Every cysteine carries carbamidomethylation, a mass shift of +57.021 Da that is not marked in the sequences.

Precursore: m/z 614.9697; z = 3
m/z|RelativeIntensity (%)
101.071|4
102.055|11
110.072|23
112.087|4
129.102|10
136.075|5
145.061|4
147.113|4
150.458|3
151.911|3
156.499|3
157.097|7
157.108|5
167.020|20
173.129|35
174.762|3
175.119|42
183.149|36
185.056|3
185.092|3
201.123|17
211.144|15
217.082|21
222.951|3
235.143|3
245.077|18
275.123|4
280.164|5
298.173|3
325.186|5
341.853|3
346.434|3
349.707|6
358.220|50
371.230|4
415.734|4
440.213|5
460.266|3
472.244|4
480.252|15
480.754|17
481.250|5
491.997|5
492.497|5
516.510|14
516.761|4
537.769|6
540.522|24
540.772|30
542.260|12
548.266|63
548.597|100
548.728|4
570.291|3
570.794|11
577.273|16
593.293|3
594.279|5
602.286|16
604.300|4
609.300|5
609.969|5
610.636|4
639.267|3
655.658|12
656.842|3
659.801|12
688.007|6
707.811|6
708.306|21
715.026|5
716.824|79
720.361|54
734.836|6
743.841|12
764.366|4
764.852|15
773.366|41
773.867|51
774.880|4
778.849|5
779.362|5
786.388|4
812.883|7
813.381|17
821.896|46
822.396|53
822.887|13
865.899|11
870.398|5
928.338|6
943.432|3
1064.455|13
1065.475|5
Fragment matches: Imm-E at 102.055, Imm-R-NH3 at 112.087, y1-H2O at 157.108, a2 at 173.129, y1 at 175.119, b2 at 201.123, b3-H2O at 280.164, b3 at 298.173, PLN internal at 325.186, y5-NH3²⁺ at 349.707, y5²⁺ at 358.220, y6²⁺ at 415.734, PLND internal at 440.213, y3 at 460.266, y7²⁺ at 480.252, y7²⁺ iso1 at 480.754, y8²⁺ at 537.769, y13³⁺ at 548.266, y13³⁺ iso1 at 548.597, y14³⁺ at 577.273, y9-H2O²⁺ at 593.293, y9²⁺ at 602.286, p-NH3³⁺ at 609.300, y10²⁺ at 659.801, y11-H2O²⁺ at 707.811, y11-NH3²⁺ at 708.306, y11²⁺ at 716.824, y12-H2O²⁺ at 764.366, y12-NH3²⁺ at 764.852, y12²⁺ at 773.366, y12²⁺ iso1 at 773.867, y13-H2O²⁺ at 812.883, y13-NH3²⁺ at 813.381, y13²⁺ at 821.896, y13²⁺ iso1 at 822.396
Top hit: LSPLNDEDEDVRRER
ID confidence: secure
Close rivals: none close
Chemical formula: C74H123N25O30
Calculated mass: 1841.8868 Da
Precursor error: +0.3 ppm
Bonds covered: 12 of 14
Protein: Phospholipid-transporting ATPase ABCA1 (ABCA1, O95477)
Position in protein: 1885-1899
Precursor neutral mass: 1841.887 Da

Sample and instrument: The origin of the sample is Homo sapiens. The sample: method: Q Exactive, LC-MS/MS. The proteins were cleaved with trypsin. The technique used to fragment the peptides was HCD.